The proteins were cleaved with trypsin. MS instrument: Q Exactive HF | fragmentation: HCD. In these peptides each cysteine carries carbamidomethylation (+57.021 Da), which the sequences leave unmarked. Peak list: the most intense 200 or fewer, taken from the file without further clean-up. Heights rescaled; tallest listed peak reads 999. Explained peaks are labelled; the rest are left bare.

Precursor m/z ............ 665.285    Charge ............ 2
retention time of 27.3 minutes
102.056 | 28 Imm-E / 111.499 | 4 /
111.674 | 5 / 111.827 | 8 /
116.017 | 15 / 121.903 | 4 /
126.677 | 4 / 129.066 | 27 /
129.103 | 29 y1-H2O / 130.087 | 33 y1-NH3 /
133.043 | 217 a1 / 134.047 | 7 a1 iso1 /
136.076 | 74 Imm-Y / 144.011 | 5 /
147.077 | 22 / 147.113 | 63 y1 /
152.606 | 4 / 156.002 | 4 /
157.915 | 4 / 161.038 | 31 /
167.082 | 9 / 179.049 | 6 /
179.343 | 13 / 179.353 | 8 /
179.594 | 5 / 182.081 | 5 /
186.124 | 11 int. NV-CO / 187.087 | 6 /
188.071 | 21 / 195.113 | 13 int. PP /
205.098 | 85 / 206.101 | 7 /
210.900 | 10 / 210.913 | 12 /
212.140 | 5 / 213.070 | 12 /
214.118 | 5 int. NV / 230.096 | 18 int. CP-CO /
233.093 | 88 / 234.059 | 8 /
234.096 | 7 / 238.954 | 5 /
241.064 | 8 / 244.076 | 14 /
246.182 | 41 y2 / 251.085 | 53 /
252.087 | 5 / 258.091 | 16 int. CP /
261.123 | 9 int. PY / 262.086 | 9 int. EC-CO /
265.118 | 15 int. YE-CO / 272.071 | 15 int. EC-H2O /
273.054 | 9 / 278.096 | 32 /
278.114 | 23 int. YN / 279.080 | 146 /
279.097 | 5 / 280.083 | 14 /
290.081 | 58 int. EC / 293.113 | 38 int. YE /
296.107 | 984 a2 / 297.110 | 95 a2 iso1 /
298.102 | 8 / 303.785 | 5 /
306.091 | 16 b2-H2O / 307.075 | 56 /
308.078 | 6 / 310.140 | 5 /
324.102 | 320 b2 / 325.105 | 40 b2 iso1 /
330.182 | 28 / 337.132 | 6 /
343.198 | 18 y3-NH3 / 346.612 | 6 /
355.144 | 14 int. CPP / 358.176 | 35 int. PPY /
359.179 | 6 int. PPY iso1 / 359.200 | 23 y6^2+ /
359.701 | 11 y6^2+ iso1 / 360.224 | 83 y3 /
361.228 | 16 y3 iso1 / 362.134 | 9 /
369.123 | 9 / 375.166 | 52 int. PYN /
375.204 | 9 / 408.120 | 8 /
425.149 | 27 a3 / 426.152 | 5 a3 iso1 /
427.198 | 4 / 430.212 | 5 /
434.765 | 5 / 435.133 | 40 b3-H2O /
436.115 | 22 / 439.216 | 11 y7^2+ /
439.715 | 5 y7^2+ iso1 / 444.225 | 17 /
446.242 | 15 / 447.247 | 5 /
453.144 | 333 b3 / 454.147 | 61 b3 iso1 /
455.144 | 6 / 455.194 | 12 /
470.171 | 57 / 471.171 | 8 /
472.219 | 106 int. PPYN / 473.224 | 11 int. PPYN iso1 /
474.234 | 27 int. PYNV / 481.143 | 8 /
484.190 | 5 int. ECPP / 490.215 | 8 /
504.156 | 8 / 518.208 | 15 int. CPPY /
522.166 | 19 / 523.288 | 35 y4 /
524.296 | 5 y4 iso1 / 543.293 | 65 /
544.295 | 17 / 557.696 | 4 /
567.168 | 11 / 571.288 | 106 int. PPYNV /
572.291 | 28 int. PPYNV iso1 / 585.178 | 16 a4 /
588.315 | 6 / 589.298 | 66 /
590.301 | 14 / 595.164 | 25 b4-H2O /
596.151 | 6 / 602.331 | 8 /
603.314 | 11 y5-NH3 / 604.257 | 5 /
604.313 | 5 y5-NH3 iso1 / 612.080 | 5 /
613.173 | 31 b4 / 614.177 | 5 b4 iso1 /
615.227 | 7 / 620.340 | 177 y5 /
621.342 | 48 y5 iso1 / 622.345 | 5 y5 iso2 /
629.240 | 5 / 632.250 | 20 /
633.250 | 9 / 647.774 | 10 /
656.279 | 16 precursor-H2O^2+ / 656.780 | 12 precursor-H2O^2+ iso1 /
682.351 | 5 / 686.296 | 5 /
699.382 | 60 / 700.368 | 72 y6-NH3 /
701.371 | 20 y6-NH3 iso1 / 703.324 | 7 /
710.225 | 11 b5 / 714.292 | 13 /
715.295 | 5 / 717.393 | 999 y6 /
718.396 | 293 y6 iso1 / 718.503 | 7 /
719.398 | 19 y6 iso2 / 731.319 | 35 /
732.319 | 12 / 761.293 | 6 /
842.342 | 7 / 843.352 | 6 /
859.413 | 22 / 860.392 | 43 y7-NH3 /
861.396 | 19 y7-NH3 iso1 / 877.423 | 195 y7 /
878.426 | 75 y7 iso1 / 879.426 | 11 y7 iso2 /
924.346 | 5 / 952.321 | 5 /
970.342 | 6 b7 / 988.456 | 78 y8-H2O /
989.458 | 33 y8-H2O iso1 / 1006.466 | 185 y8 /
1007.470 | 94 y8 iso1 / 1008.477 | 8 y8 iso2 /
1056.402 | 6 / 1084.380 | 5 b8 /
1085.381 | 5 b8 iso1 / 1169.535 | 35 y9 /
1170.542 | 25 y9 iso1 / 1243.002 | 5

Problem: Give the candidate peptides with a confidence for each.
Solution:
1. CYECPPYNVK (99%)